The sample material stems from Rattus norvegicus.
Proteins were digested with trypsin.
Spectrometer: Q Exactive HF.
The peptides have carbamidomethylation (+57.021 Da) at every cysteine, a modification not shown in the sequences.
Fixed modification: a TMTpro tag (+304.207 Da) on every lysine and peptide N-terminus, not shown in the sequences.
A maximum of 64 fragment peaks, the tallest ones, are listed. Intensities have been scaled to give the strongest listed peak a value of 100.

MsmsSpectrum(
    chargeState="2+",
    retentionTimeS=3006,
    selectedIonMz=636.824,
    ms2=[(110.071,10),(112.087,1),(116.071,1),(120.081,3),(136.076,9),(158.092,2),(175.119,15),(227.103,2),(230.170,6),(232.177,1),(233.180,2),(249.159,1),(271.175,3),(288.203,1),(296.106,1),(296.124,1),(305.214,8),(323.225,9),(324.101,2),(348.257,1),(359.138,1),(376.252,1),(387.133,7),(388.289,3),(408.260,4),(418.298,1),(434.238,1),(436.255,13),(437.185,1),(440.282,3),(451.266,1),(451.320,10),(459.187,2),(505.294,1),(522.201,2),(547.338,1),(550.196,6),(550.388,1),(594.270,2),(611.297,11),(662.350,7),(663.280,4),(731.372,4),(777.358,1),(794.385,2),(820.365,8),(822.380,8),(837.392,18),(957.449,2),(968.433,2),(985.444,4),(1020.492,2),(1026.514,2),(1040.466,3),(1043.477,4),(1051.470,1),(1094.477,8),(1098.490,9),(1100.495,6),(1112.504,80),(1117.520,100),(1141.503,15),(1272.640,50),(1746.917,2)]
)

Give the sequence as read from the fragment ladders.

Since the precursor at m/z 636.824 has charge 2+, its neutral mass is 1271.633 Da.

y fragments, read from the C-terminus, starting with one water and one proton (19.018):
y1 175.119: +156.101 = R
y2 288.203: +113.084 = L/I
y3 451.266: +163.063 = Y
y4 611.297: +160.031 = C(+57.02)
y6 837.392: +226.095 = tentatively E + P, order unknown
Gap from the last y ion to MH+: 435.25 = M with the terminal +304.21

b ions: N-terminus first, starting mass one proton (1.007):
b1 436.255: +435.248 = M with the terminal +304.21
b3 662.350: +226.095 = tentatively E + P, order unknown
b4 822.380: +160.030 = C(+57.02)
b5 985.444: +163.064 = Y
From the final b ion to the whole peptide (MH+ minus water): 269.19 = tentatively L/I + R, order unknown

These singly charged ions give only part of the sequence: M{226.095}CYLR. Mass does not tell L from I, so L stands for either.

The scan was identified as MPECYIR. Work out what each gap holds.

- PE: calculated 226.095, observed 226.095
The whole peptide comes to 1271.633 Da, against 1271.633 measured.

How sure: confident, 99%
Ion assignments: {"112.09": "immonium R-NH3", "136.08": "immonium Y", "158.09": "y1-NH3", "175.12": "y1", "271.18": "y2-NH3", "288.20": "y2", "305.21": "intact tag", "387.13": "internal-PEC", "408.26": "a1", "434.24": "y3-NH3", "436.26": "b1", "437.19": "internal-CYI", "451.27": "y3", "550.20": "internal-PECY", "594.27": "y4-NH3", "611.30": "y4", "662.35": "b3", "663.28": "internal-PECYI", "794.39": "a4", "820.37": "y6-NH3", "822.38": "b4", "837.39": "y6", "957.45": "a5", "985.44": "b5", "1272.64": "p"}